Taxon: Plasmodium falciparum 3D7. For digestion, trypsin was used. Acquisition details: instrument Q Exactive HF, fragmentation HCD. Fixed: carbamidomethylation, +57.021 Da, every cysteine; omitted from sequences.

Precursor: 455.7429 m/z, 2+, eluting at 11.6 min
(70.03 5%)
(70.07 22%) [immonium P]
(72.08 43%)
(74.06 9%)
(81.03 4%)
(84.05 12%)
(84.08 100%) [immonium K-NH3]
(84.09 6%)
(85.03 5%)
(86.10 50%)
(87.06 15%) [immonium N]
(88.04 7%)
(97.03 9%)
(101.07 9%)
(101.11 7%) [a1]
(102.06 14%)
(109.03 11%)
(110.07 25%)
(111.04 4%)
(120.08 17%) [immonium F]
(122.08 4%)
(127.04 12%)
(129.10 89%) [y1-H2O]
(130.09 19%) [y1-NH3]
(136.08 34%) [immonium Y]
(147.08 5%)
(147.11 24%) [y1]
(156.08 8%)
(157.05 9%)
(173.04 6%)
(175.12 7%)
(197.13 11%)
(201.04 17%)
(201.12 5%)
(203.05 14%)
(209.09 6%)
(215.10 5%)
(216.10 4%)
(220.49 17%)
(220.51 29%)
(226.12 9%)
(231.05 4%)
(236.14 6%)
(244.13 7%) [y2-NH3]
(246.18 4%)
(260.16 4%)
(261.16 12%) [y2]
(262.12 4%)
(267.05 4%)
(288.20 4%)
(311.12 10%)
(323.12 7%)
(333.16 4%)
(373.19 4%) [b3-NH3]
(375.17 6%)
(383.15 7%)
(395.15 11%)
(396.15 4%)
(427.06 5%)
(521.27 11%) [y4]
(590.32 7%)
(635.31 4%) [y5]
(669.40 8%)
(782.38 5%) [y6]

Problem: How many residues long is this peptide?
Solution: Length: 7 residues.

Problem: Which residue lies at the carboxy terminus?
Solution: Residue: lysine (K).

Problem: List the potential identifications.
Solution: {"KFNPYNK": "98%"}

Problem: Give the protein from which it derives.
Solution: ATP-dependent RNA helicase DHR1, putative (PF3D7_1302700, Q8IET8), residues 1088 to 1094.